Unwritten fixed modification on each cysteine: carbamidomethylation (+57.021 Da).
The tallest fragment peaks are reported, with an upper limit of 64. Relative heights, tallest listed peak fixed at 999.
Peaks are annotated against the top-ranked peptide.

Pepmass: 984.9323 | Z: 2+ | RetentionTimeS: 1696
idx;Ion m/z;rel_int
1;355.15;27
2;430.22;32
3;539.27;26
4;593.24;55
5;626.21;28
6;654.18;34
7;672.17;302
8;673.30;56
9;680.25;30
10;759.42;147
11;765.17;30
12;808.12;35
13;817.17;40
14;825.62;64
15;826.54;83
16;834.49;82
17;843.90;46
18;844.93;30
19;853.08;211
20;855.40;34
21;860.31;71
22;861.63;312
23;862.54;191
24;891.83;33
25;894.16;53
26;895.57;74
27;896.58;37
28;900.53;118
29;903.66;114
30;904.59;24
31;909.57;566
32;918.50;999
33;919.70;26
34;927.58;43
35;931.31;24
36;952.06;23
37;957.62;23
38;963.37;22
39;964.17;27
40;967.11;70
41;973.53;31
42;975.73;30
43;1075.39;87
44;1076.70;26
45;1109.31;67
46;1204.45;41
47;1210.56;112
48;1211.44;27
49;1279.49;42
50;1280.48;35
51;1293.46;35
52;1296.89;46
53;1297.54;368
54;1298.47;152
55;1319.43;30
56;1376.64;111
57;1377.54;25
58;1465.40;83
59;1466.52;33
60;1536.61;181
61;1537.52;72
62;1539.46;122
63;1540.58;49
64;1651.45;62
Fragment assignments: 918.50 (b17^2 or y17-18^2) | 909.57 (b17-18^2) | 1297.54 (b11) | 861.63 (b16^2) | 672.17 (y7) | 1536.61 (b14) | 1298.47 (b11 M+1) | 759.42 (y8) | 1539.46 (y15) | 1210.56 (b10) | 1376.64 (y14) | 1075.39 (y11) | 1465.40 (b13) | 826.54 (b15^2) | 834.49 (y16^2) | 1537.52 (b14 M+1) | 860.31 (y9) | 1109.31 (b9) | 1651.45 (b15) | 673.30 (y7 M+1) | 593.24 (b4) | 894.16 (b7) | 1540.58 (y15 M+1) | 927.58 (y17^2) | 1279.49 (b11-18) | 1204.45 (y12) | 654.18 (y7-18) | 1466.52 (b13 M+1) | 430.22 (b3) | 1319.43 (y13) | 765.17 (b6) | 964.17 (b8-17) | 1211.44 (b10 M+1) | 963.37 (b8-18)
Putative peptide: DWQYGDESKTSPAADALD, firm, 99%
Mods: none | Formula: C84H121N21O34 | Precursor error: +5.9 ppm | Taxon: Lactiplantibacillus plantarum | Measured neutral mass: 1967.850 Da | Order not shown by the fragments: S8-K9, P12-A13, L17-D18

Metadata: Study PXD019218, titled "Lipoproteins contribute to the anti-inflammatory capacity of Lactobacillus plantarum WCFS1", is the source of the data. The biological source of the sample is Lactiplantibacillus plantarum WCFS1. Experimental condition: strain: WCFS1; material: culture supernatant proteins; medium: chemically defined medium; extract: TCA precipitation, SDS-PAGE gel slices; genotype: lgt deletion mutant; fraction: gel slice 5. The proteins underwent trypsin digestion. Instrument: LTQ Orbitrap (fragmentation by CID). Fragment masses are of low resolution, good to about 0.5 m/z.